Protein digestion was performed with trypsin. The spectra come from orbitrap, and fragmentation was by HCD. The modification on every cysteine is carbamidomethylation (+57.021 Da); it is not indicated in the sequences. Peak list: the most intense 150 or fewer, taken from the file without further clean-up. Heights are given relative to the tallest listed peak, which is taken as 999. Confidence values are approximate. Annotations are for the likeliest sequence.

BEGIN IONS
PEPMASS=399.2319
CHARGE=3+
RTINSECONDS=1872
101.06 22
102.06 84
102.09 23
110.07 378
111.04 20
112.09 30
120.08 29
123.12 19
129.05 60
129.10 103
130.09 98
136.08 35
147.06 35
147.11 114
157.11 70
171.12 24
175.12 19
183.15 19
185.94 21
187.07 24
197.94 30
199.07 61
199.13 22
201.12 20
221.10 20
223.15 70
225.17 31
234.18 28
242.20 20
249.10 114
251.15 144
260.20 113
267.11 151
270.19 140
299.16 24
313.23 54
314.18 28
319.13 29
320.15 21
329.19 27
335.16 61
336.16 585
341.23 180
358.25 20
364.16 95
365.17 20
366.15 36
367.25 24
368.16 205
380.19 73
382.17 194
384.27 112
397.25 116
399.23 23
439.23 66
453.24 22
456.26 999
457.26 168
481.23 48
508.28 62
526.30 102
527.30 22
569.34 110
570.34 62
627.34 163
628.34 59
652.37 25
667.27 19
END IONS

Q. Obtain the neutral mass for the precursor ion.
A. 1194.674 Da = 3 × (m/z − 1.00728).

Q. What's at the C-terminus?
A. Lysine (K).

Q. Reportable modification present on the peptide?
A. None to report.

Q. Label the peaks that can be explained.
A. 147.11 [y1]; 260.20 [y2]; 397.25 [y3]; 199.13 [y3²⁺]; 526.30 [y4]; 627.34 [y5]; 314.18 [y5²⁺]; 270.19 [b2]; 341.23 [b3]; 171.12 [b3²⁺]; 456.26 [b4]; 569.34 [b5]; 129.10 [y1-H2O]; 130.09 [y1-NH3]; 508.28 [y4-H2O]; 439.23 [b4-NH3]; 652.37 [b6-H2O]; 242.20 [a2]; 313.23 [a3]; 187.07 [int AD]; 223.15 [int HL-CO]; 249.10 [int EH-H2O]; 251.15 [int HL]; 267.11 [int EH]; 368.16 [int TEH]; 380.19 [int EHL]; 102.06 [Imm-E]; 110.07 [Imm-H]; 112.09 [Imm-R-NH3]; 457.26 [b4 iso1]; 527.30 [y4 iso1]; 570.34 [b5 iso1]; 628.34 [y5 iso1]

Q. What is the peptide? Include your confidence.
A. RIADLTEHLK
Est. probability: 0.99
Not ruled out: none found